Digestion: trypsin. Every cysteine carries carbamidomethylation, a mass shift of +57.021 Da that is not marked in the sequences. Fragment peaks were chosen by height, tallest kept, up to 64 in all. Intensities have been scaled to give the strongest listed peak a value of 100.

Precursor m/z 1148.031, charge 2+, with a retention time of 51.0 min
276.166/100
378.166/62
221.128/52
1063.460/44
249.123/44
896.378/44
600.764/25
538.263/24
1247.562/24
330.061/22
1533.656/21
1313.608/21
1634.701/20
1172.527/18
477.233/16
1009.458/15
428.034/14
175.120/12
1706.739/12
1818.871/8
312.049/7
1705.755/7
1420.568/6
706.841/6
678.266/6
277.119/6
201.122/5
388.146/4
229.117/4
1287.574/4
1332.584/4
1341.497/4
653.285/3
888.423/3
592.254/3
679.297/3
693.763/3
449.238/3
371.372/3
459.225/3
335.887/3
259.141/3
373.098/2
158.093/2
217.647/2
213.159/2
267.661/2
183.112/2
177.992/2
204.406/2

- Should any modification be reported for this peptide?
  The answer is no.

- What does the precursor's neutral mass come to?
  The m/z less the proton mass (1.00728), all multiplied by 2, is 2294.047 Da.

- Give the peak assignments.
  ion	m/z
y1	175.120
y2	276.166
y4	538.263
y5	653.285
y8	896.378
y9	1009.458
y11	1247.562
y14	1533.656
y15	1634.701
y16	1705.755
b2	249.123
b3	378.166
b4	477.233
y1-17	158.093
y2-17	259.141
b4-18	459.225
a2	221.128
a4	449.238
internal EV-28	201.122
internal VL	213.159
internal EV	229.117
internal FE	277.119
internal TNGD	388.146

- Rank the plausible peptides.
  1. TFEVLATNGDTHLGGEDFDTR (almost certain)

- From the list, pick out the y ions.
  y1, y2, y4, y5, y8, y9, y11, y14, y15 and y16.